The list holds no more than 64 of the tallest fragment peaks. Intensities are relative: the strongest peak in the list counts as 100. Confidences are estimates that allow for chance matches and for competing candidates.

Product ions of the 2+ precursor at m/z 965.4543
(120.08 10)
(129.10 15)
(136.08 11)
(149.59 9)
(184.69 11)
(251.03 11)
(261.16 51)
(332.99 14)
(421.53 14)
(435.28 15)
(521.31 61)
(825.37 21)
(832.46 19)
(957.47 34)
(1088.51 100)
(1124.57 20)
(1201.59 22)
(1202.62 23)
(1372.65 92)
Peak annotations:
- 261.16: y2
- 521.31: y4
- 957.47: y8
- 1088.51: y9
- 1201.59: y10
- 1372.65: y12
- 129.10: y1-18
- 825.37: b9-17
- 120.08: imm F
- 136.08: imm Y
Assignment: GGSDQLGNIMSGYEFINK
Probability: 90%
Monoisotopic mass: 1928.8938 Da | Mass error: +0.1 ppm | Explained intensity: 76% | Bond coverage: 6 of 17 | Protein: Tyrosine--tRNA ligase, mitochondrial (YARS2, Q9Y2Z4) | Residues: 243-260 | Taxon: Homo sapiens | Order not shown by the fragments: G1-L6, G7-N8, S11-E14, F15-I16, N17-K18

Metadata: Sample species: Homo sapiens. Fragmentation | HCD.